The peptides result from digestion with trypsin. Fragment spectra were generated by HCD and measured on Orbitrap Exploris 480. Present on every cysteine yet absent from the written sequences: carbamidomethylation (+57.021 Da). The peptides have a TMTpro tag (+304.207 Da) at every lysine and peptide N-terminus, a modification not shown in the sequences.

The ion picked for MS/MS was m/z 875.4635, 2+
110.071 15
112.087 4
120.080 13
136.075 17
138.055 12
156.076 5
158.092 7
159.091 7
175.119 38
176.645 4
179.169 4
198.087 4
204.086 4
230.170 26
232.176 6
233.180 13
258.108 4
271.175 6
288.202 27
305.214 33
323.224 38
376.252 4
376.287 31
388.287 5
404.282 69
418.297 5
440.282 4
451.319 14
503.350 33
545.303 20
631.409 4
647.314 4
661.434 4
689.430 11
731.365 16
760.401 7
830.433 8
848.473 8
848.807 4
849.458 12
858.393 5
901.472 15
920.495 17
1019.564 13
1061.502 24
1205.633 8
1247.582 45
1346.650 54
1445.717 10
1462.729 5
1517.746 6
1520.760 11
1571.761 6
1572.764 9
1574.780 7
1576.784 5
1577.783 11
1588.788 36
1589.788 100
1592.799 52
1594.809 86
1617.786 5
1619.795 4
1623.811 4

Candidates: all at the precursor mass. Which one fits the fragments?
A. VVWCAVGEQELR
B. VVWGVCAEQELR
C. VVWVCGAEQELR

The peptide is VVWCAVGEQELR (A).

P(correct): 99%
Fragment assignments:
112.087 → immonium R-NH3
158.092 → y1-NH3+
159.091 → immonium W
175.119 → y1+
258.108 → internal-EQ
271.175 → y2-NH3+
288.202 → y2+
305.214 → cleaved tag
376.287 → a1+
404.282 → b1+
503.350 → b2+
545.303 → y4+
661.434 → a3+
689.430 → b3+
731.365 → y6+
830.433 → y7+
849.458 → b4+
901.472 → y8+
920.495 → b5+
1019.564 → b6+
1061.502 → y9+
1205.633 → b8+
1247.582 → y10+
1346.650 → y11+
1462.729 → b10+